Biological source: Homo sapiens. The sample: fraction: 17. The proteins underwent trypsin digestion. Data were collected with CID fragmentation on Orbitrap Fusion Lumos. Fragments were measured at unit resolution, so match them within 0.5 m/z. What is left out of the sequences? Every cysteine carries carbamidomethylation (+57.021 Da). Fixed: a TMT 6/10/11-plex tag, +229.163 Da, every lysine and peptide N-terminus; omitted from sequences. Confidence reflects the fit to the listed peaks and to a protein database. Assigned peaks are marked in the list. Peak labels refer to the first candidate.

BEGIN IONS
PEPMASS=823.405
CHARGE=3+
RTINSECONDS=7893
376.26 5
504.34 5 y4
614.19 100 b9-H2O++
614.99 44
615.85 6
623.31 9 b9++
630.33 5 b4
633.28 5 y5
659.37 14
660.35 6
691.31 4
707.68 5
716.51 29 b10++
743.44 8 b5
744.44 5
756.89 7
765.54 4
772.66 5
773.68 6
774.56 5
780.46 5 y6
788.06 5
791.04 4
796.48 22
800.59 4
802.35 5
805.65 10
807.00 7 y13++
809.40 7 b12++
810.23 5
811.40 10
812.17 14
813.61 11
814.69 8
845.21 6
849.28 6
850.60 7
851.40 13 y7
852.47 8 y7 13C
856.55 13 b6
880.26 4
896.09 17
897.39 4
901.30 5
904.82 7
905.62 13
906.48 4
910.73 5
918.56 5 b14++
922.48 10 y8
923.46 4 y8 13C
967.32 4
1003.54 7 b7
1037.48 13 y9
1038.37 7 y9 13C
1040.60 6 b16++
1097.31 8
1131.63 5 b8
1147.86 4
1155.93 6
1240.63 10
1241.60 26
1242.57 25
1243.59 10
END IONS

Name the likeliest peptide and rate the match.
LASEILM[+15.9949]QNWDAAM[+15.9949]EDLTR
Probability: 0.99

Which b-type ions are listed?
b4, b5, b6, b7, b8, b9, b10, b12, b14 and b16.

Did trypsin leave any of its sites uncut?
Count: 0.